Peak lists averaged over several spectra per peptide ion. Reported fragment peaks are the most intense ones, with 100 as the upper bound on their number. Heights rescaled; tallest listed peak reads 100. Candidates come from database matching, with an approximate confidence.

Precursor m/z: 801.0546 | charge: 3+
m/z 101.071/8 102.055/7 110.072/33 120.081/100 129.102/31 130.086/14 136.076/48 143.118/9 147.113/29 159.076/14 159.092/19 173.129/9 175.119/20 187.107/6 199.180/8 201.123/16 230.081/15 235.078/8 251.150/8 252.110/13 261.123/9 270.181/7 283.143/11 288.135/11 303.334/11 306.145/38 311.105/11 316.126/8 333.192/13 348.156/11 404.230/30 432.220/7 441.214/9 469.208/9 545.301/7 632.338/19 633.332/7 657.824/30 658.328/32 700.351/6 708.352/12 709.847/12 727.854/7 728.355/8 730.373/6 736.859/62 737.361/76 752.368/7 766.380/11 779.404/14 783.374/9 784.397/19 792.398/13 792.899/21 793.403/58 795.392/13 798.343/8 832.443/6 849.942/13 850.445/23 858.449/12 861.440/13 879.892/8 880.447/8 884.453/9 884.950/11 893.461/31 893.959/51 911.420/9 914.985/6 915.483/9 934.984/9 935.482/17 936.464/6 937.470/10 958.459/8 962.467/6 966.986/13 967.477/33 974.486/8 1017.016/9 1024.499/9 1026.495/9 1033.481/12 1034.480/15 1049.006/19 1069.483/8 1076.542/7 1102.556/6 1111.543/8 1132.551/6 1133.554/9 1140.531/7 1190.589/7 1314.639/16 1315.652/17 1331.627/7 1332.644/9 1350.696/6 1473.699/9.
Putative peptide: TGFYM[Oxidation]SLIGTPDEQRVADAWK
P(correct): 0.99
Calculated monoisotopic mass: 2400.1420 Da
Intensity explained: 62%
Cleavages seen: 13 of 20
From protein: S-ribosylhomocysteine lyase (luxS, P45578)
Protein positions: 85-105
Protein's organism: Escherichia coli
Residues whose order the peaks leave open: T1-G2, P11-D12, E13-D18
Peak labels:
  147.113 y1
  333.192 y2
  404.230 y3
  1102.556 y9
  1314.639 y11
  657.824 y11 2+
  708.352 y12 2+
  736.859 y13 2+
  793.403 y14 2+
  849.942 y15 2+
  893.461 y16 2+
  966.986 y17 2+
  159.076 b2
  306.145 b3
  469.208 b4
  129.102 y1-H2O
  130.086 y1-NH3
  727.854 y13-H2O 2+
  784.397 y14-H2O 2+
  884.453 y16-H2O 2+
  884.950 y16-NH3 2+
  934.984 y17-CH4SO 2+
  958.459 y17-NH3 2+
  288.135 b3-H2O
  752.368 b7-CH4SO
  798.343 b7-H2O
  441.214 a4
  173.129 SL-CO internal
  201.123 SL internal
  235.078 M[Oxidation]S internal
  311.105 YM[Oxidation] internal
  348.156 M[Oxidation]SL internal
  101.071 Q immonium
  102.055 E immonium
  120.081 F immonium
  136.076 Y immonium
  159.092 W immonium
  658.328 y11 2+ iso1
  728.355 y13-H2O 2+ iso1
  737.361 y13 2+ iso1
  850.445 y15 2+ iso1
  893.959 y16 2+ iso1
  935.482 y17-CH4SO 2+ iso1
  1315.652 y11 iso1

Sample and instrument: The sample under study is from Escherichia coli. Fragmentation: HCD.